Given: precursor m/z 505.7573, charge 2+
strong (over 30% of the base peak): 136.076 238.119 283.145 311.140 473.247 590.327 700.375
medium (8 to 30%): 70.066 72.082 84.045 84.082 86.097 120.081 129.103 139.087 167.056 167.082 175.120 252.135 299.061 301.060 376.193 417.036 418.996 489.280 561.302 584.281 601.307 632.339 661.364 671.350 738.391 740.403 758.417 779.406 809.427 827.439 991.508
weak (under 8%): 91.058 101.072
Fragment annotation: 175.12 (y1), 376.19 (y3), 473.25 (y4), 601.31 (y5), 700.38 (y6), 311.14 (b2), 584.28 (y5-NH3), 283.15 (a2), 70.07 (imm(P)), 72.08 (imm(V)), 84.05 (imm(Q-NH3)), 101.07 (imm(Q)), 120.08 (imm(F)), 136.08 (imm(Y))
ID: YFVQPSNR (confidence 99%)
Mods: none
Molecular formula: C46H67N13O13
Precursor mass error: +1.9 ppm
Backbone bonds with an ion: 5 of 7
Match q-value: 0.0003
Protein: Bis(5'-nucleosyl)-tetraphosphatase, symmetrical (apaH, A0ABD0BTQ4)
Position in protein: 263-270

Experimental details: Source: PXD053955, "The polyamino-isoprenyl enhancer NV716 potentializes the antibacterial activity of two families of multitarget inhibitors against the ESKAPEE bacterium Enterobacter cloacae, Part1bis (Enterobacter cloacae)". Sample species: Enterobacter cloacae. Sample conditions: strain: ATCC 23355; material: cell lysate; extract: streptavidin enrichment of click-labelled proteins. The digestion used trypsin. Instrument = Q Exactive Plus. These are deconvoluted peaks, so an ion of higher charge, the precursor included, can appear at its 1+ m/z.